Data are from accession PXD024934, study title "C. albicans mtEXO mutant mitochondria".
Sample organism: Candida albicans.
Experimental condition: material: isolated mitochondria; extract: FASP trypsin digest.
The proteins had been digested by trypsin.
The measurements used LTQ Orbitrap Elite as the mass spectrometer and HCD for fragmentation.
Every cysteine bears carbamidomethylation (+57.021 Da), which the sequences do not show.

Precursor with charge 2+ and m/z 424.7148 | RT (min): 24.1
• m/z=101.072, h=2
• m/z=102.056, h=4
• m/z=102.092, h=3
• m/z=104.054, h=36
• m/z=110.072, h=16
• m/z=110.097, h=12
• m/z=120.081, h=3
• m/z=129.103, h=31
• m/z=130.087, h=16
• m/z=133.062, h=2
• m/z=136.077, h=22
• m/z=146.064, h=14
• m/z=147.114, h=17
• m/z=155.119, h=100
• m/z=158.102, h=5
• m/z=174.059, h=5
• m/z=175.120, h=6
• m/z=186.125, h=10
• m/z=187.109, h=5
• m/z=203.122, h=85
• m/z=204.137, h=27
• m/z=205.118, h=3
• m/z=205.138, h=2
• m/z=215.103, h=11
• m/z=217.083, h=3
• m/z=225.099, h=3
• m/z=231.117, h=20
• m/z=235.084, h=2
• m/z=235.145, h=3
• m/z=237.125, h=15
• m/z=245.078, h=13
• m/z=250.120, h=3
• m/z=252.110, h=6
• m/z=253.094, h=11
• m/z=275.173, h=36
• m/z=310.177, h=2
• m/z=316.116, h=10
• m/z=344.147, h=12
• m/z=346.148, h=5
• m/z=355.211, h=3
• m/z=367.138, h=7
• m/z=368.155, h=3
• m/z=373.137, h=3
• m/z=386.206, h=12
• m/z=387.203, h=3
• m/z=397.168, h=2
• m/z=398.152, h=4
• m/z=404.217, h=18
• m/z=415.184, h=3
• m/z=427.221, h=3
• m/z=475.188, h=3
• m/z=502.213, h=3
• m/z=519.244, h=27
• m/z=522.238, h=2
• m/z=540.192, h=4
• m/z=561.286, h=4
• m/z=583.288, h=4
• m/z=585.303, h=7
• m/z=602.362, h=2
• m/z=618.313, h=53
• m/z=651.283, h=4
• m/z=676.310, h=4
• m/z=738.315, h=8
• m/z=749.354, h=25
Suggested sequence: VMVDEAGK, confident, 99%
PTMs: none
Intensity explained: 61%
Source protein: Polyadenylate-binding protein, cytoplasmic and nuclear (PAB1, Q5AI15)
Residues: 367-374
Precursor neutral mass: 847.415 Da
Residues the ladder does not order: none
Peak annotations:
• m/z=101.072, h=2, ann=unassigned
• m/z=102.056, h=4, ann=imm. E
• m/z=102.092, h=3, ann=unassigned
• m/z=104.054, h=36, ann=imm. M
• m/z=110.072, h=16, ann=unassigned
• m/z=110.097, h=12, ann=unassigned
• m/z=120.081, h=3, ann=unassigned
• m/z=129.103, h=31, ann=y1-H2O
• m/z=130.087, h=16, ann=y1-NH3
• m/z=133.062, h=2, ann=unassigned
• m/z=136.077, h=22, ann=unassigned
• m/z=146.064, h=14, ann=unassigned
• m/z=147.114, h=17, ann=y1
• m/z=155.119, h=100, ann=unassigned
• m/z=158.102, h=5, ann=unassigned
• m/z=174.059, h=5, ann=unassigned
• m/z=175.120, h=6, ann=unassigned
• m/z=186.125, h=10, ann=y2-H2O
• m/z=187.109, h=5, ann=y2-NH3
• m/z=203.122, h=85, ann=a2
• m/z=204.137, h=27, ann=y2
• m/z=205.118, h=3, ann=unassigned
• m/z=205.138, h=2, ann=unassigned
• m/z=215.103, h=11, ann=VD internal
• m/z=217.083, h=3, ann=DE-CO internal
• m/z=225.099, h=3, ann=unassigned
• m/z=231.117, h=20, ann=b2
• m/z=235.084, h=2, ann=unassigned
• m/z=235.145, h=3, ann=unassigned
• m/z=237.125, h=15, ann=unassigned
• m/z=245.078, h=13, ann=DE internal
• m/z=250.120, h=3, ann=unassigned
• m/z=252.110, h=6, ann=unassigned
• m/z=253.094, h=11, ann=unassigned
• m/z=275.173, h=36, ann=y3
• m/z=310.177, h=2, ann=unassigned
• m/z=316.116, h=10, ann=DEA internal
• m/z=344.147, h=12, ann=VDE internal
• m/z=346.148, h=5, ann=MVD internal
• m/z=355.211, h=3, ann=unassigned
• m/z=367.138, h=7, ann=unassigned
• m/z=368.155, h=3, ann=unassigned
• m/z=373.137, h=3, ann=DEAG internal
• m/z=386.206, h=12, ann=y4-H2O
• m/z=387.203, h=3, ann=unassigned
• m/z=397.168, h=2, ann=unassigned
• m/z=398.152, h=4, ann=unassigned
• m/z=404.217, h=18, ann=y4
• m/z=415.184, h=3, ann=VDEA internal
• m/z=427.221, h=3, ann=unassigned
• m/z=475.188, h=3, ann=MVDE internal
• m/z=502.213, h=3, ann=y5-NH3
• m/z=519.244, h=27, ann=y5
• m/z=522.238, h=2, ann=unassigned
• m/z=540.192, h=4, ann=unassigned
• m/z=561.286, h=4, ann=unassigned
• m/z=583.288, h=4, ann=unassigned
• m/z=585.303, h=7, ann=unassigned
• m/z=602.362, h=2, ann=unassigned
• m/z=618.313, h=53, ann=y6
• m/z=651.283, h=4, ann=unassigned
• m/z=676.310, h=4, ann=unassigned
• m/z=738.315, h=8, ann=unassigned
• m/z=749.354, h=25, ann=y7